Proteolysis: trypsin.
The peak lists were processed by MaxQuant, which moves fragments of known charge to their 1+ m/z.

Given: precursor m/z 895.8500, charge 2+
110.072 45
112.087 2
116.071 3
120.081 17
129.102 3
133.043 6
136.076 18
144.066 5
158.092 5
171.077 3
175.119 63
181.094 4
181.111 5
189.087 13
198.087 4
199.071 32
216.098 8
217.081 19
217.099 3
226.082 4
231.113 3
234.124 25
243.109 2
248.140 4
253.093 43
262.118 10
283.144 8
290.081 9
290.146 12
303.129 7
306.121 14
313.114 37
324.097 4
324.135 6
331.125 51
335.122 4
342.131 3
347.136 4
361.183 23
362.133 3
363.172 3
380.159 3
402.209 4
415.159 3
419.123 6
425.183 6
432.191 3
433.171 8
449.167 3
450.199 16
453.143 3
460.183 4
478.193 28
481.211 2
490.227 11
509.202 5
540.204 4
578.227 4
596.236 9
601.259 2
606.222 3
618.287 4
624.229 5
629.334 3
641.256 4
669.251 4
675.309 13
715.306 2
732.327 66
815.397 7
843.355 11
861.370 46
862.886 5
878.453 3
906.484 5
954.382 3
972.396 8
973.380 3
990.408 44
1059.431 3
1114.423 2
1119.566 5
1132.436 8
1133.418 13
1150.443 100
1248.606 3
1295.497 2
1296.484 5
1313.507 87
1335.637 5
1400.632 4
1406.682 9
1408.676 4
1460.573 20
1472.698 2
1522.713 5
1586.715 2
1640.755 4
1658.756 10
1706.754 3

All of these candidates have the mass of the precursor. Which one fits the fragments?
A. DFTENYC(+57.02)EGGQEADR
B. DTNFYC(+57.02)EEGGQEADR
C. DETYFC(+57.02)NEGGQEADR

Select B (DTNFYC(+57.02)EEGGQEADR). Number of matched b and y ions: 8 for A, 16 for B and 8 for C.

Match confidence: almost certain, 99%
Matched peaks:
175.119,y1
290.146,y2
361.183,y3
490.227,y4
618.287,y5
675.309,y6
732.327,y7
861.370,y8
990.408,y9
1150.443,y10
1313.507,y11
1460.573,y12
217.081,b2
331.125,b3
478.193,b4
641.256,b5
158.092,y1-NH3
601.259,y5-NH3
715.306,y7-NH3
843.355,y8-H2O
972.396,y9-H2O
973.380,y9-NH3
1132.436,y10-H2O
1133.418,y10-NH3
1295.497,y11-H2O
1296.484,y11-NH3
199.071,b2-H2O
313.114,b3-H2O
460.183,b4-H2O
624.229,b5-NH3
189.087,a2
303.129,a3
450.199,a4
198.087,int(TN-H2O)
216.098,int(TN)
234.124,int(NF-CO)
243.109,int(GGQ)
262.118,int(NF)
290.081,int(C(+57.02)E)
419.123,int(C(+57.02)EE)
425.183,int(NFY)
453.143,int(YC(+57.02)E)
112.087,imm. R-NH3
120.081,imm. F
133.043,imm. C(cam)
136.076,imm. Y